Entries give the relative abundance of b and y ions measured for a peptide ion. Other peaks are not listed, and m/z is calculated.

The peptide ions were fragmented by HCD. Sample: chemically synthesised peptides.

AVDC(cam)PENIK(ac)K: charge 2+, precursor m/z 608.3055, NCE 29
147.113 11 y1
171.113 28 b2
286.140 17 b3
317.218 19 y2
385.724 16 y6^2
430.302 4 y3
446.170 5 b4
465.739 16 y7^2
523.253 3 y8^2
544.345 9 y4
572.787 1 y9^2
673.388 5 y5
770.441 100 y6
899.393 5 b8
930.471 20 y7
1045.498 52 y8

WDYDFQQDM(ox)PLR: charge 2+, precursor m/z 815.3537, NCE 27
175.119 34 y1
288.203 4 y2
302.114 96 b2
385.256 93 y3
452.221 3 y7^2
465.177 17 b3
525.755 14 y8^2
532.291 40 y4
580.204 28 b4
647.318 53 y5
664.801 22 y10^2
722.314 2 y11^2
727.272 16 b5
775.377 100 y6
855.331 10 b6
903.435 87 y7
983.389 6 b7
1050.504 69 y8
1098.416 5 b8
1165.531 67 y9
1245.452 6 b9
1328.594 53 y10
1443.621 33 y11
1455.589 3 b11

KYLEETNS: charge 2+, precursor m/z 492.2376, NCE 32
106.050 100 y1
220.093 53 y2
292.166 36 b2
405.250 79 b3
534.292 70 b4
663.335 86 b5
764.383 53 b6
878.425 34 b7

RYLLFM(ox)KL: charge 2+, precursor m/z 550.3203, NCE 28
132.102 4 y1
260.197 39 y2
320.172 3 b2
347.208 3 b5^2
407.232 13 y3
420.725 6 b6^2
433.256 13 b3
484.773 9 b7^2
546.340 47 b4
554.301 9 y4
667.385 3 y5
693.408 84 b5
780.469 1 y6
840.444 100 b6
943.532 1 y7
968.539 8 b7

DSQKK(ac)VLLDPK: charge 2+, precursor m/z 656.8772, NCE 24
147.113 2 y1
244.166 100 y2
331.125 1 b3
359.193 6 y3
459.220 1 b4
472.277 3 y4
491.818 2 y8^2
555.848 3 y9^2
585.361 4 y5
599.364 12 y10^2
629.325 5 b5
684.429 4 y6
728.394 8 b6
841.478 5 b7
854.535 7 y7
954.562 9 b8
982.630 3 y8
1069.589 67 b9

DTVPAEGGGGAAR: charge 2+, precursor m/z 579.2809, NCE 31
175.119 2 y1
217.082 10 b2
316.150 1 b3
413.203 2 b4
421.709 100 y10^2
431.236 1 y5
471.244 7 y11^2
488.258 4 y6
545.279 21 y7
674.322 22 y8
745.359 12 y9
842.411 69 y10

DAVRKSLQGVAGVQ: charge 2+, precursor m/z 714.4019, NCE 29
147.076 32 y1
187.071 16 b2
246.145 12 y2
286.140 16 b3
303.166 4 y3
374.203 16 y4
442.241 16 b4
449.759 12 b8^2
478.270 12 b9^2
527.804 36 b10^2
563.322 48 b11^2
570.336 16 b5
591.833 100 b12^2
641.367 88 b13^2
656.888 20 y13^2
657.368 16 b6
658.352 8 y7
770.452 20 b7
771.436 8 y8
898.510 44 b8
955.532 16 b9
1054.600 48 b10
1125.637 24 b11
1182.659 16 b12
1281.727 8 b13

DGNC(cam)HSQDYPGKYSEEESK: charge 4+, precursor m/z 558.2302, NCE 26
147.113 2 y1
173.056 5 b2
234.145 9 y2
385.184 12 y10^3
457.656 5 b8^2
492.230 2 y4
500.235 2 y8^2
528.746 4 y9^2
539.188 2 b9^2
577.272 100 y10^2
595.264 4 y15^3
648.607 15 y16^3
658.804 15 y11^2
686.622 14 y17^3
705.629 20 y18^3
708.305 7 y6
716.317 14 y12^2
780.347 6 y13^2
823.863 2 y14^2
871.368 9 y7
914.306 4 b8
1056.484 1 y9
1077.369 2 b9

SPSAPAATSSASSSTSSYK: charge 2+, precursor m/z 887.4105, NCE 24
147.113 3 y1
185.092 7 b2
272.124 7 b3
310.176 2 y2
343.161 40 b4
397.208 3 y3
440.214 3 b5
484.240 2 y4
511.251 8 b6
582.288 13 b7
585.288 1 y5
672.320 2 y6
683.336 8 b8
716.334 75 y15^2
751.852 19 y16^2
759.352 5 y7
770.368 3 b9
795.368 6 y17^2
843.894 8 y18^2
846.384 11 y8
857.400 2 b10
917.421 7 y9
928.437 4 b11
1004.453 10 y10
1015.469 2 b12
1091.485 17 y11
1192.533 27 y12
1263.570 17 y13
1334.607 8 y14
1431.660 100 y15
1502.697 4 y16
1589.729 5 y17

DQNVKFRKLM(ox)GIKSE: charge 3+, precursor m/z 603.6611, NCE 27
148.060 50 y1
235.092 62 y2
244.093 44 b2
358.136 25 b3
363.187 12 y3
457.204 12 b4
508.785 12 b8^2
539.308 19 y9^2
565.327 100 b9^2
612.842 25 y10^2
638.845 6 b10^2
676.890 44 y11^2
723.898 31 b12^2
726.424 19 y12^2
783.445 44 y13^2
787.945 50 b13^2
831.461 12 b14^2

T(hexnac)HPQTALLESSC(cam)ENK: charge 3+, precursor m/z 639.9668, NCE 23
261.156 6 y2
420.198 11 b6^2
427.171 5 y7^2
476.740 13 b7^2
483.713 21 y8^2
533.282 6 b8^2
540.255 6 y9^2
550.229 17 y4
597.804 4 b9^2
637.261 32 y5
724.293 86 y6
738.854 34 y13^2
839.389 33 b6
853.336 100 y7
952.473 59 b7
966.420 39 y8
1065.557 12 b8
1079.504 8 y9
1476.700 24 y13

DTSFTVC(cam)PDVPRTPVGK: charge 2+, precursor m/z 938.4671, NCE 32
147.113 3 y1
204.134 8 y2
217.082 9 b2
304.114 8 b3
400.255 7 y4
451.182 3 b4
501.303 2 y5
533.306 7 y10^2
552.230 15 b5
613.322 13 y11^2
651.298 6 b6
713.380 7 y13^2
754.457 49 y7
853.525 47 y8
880.954 2 y16^2
968.552 7 y9
1065.605 100 y10
1225.636 68 y11
1324.704 25 y12
1425.752 16 y13
1572.820 2 y14

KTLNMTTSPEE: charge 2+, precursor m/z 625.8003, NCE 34
148.060 75 y1
230.150 3 b2
277.103 12 y2
343.234 3 b3
345.186 2 b6^2
374.156 100 y3
457.277 3 b4
461.188 10 y4
588.317 8 b5
689.365 4 b6
790.413 14 b7
877.445 17 b8
1103.540 3 b10

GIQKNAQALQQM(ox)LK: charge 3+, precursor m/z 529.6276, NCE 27
147.113 18 y1
171.113 33 b2
260.197 7 y2
299.171 12 b3
306.677 5 b6^2
332.178 8 y5^2
370.706 21 b7^2
388.720 25 y6^2
406.225 26 b8^2
407.232 11 y3
424.239 4 y7^2
427.266 1 b4
462.767 3 b9^2
535.291 37 y4
541.309 4 b5
612.346 14 b6
644.856 27 y11^2
663.349 100 y5
664.343 37 b12^2
708.885 59 y12^2
740.405 19 b7
776.433 47 y6
811.442 48 b8
847.471 41 y7
924.526 5 b9
975.529 1 y8
1160.609 5 y10